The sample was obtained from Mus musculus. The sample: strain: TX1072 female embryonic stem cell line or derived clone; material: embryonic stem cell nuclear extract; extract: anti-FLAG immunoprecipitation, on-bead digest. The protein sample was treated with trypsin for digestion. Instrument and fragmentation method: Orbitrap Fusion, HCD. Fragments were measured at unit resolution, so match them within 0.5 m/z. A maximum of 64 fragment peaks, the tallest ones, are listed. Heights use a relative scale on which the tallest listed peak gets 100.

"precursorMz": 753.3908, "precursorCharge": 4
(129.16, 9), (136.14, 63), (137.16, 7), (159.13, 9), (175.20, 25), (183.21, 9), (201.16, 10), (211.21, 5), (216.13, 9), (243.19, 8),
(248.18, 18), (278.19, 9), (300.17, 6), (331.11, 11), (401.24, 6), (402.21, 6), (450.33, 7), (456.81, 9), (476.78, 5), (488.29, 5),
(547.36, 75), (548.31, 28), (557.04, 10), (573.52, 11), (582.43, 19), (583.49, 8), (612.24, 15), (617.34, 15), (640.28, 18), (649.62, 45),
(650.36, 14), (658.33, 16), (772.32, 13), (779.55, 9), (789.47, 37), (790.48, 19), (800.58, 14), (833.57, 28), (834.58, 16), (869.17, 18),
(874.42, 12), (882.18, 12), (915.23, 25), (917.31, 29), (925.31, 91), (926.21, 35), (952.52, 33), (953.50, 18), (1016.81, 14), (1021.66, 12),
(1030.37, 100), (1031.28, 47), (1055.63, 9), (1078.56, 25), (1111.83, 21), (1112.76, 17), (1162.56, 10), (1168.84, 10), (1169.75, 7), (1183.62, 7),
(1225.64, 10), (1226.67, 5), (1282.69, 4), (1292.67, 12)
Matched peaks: y(2) +TK 248.18; y(4) +SD 450.33; y(5) +P 547.36; y(7) +NQ 789.47; y(8) +Y 952.52; y(8)²⁺ 476.78; y(10) +PL 1162.56; b(2) +AE 201.16; b(4) +EA 401.24; b(7) +HKI 779.55; b(9) +FE 1055.63; b(10)²⁺ +G 557.04; b(11) +L 1225.64; b(12) +G 1282.69; b(17)²⁺ 925.31; b(17)³⁺ 617.34; b(18)³⁺ +P 649.62; b(19)²⁺ +L 1030.37; b(20)²⁺ +Y 1111.83; b(21)²⁺ +N 1168.84; y(1)-H2O 129.16; y(6)-NH3 658.33; b(2)-H2O 183.21; imm(Y) 136.14; y(5) isotope 548.31; y(7) isotope 790.48; y(8) isotope 953.50; b(11) isotope 1226.67
Call: AEEAHKIFEGLGPKVELPLYNQPSDTK
ID confidence: 99%
Modifications: none
Matched intensity: 56%
Bond coverage: 15 of 26
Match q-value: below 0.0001
Protein: Nuclear receptor corepressor 1 (Ncor1, Q60974)
Residues: 247-273
Observed mass: 3009.534 Da